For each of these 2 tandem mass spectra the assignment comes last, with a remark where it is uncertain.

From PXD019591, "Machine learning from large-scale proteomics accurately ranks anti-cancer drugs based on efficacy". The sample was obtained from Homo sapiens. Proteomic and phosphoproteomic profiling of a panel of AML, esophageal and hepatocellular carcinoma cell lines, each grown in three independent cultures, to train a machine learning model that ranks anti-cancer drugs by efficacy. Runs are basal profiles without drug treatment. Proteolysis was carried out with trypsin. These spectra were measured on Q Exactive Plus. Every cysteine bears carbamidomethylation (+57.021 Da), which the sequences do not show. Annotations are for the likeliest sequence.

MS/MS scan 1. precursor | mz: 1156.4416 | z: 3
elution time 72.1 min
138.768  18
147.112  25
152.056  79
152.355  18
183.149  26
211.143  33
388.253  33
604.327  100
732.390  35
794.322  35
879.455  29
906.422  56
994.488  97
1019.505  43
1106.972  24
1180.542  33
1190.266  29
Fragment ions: 147.112 is y1, 183.149 is a2, 211.143 is b2, 388.253 is y3, 604.327 is y5, 732.390 is y6, 879.455 is y7, 994.488 is y8, 1019.505 is b9, 1180.542 is y10
Possible identities:
1. LPPTFFCGVCS[Phospho]DT[Phospho]DEDNGNGEDFQSELQK isolated at M+1 - 40%
2. LPPTFFCGVCS[Phospho]DT[Phospho]DEDN[Deamidated]GNGEDFQSELQK - 20%
3. LPPTFFCGVCS[Phospho]DT[Phospho]DEDNGN[Deamidated]GEDFQSELQK - 15%
4. LPPT[Phospho]FFCGVCS[Phospho]DTDEDNGNGEDFQSELQK isolated at M+1 - 10%
Source protein: E3 SUMO-protein ligase RanBP2 (RANBP2, P49792) | Position in protein: 2731-2759 | Organism: Homo sapiens

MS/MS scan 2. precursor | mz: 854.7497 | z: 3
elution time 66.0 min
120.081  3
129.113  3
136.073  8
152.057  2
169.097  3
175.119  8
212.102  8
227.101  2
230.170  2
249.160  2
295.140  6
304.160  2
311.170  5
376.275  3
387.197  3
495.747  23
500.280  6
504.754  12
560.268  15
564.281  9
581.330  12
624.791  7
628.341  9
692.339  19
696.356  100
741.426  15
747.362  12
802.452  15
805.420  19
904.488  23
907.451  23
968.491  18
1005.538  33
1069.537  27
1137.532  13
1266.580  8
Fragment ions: 120.081 is Imm-F, 129.113 is Imm-R, 136.073 is Imm-Y, 175.119 is y1, 212.102 is PN internal, 304.160 is y2, 387.197 is y3-CH4SO, 495.747 is b9-H2O++, 500.280 is y4-CH4SO, 560.268 is b10-H2O++, 564.281 is y4, 624.791 is b11-H2O++, 628.341 is y5-CH4SO, 692.339 is y5, 741.426 is y6-CH4SO, 747.362 is b13++, 805.420 is y6, 904.488 is y7-CH4SO, 968.491 is y7, 1005.538 is y8-CH4SO, 1069.537 is y8, 1137.532 is b10, 1266.580 is b11
Possible identities:
1. TKGFFDPNTEENLTYLQLM[Oxidation]ER - 90%
Modified residues: oxidation on M19 | Source protein: Plectin (PLEC, Q15149) | Position in protein: 4224-4244 | Organism: Homo sapiens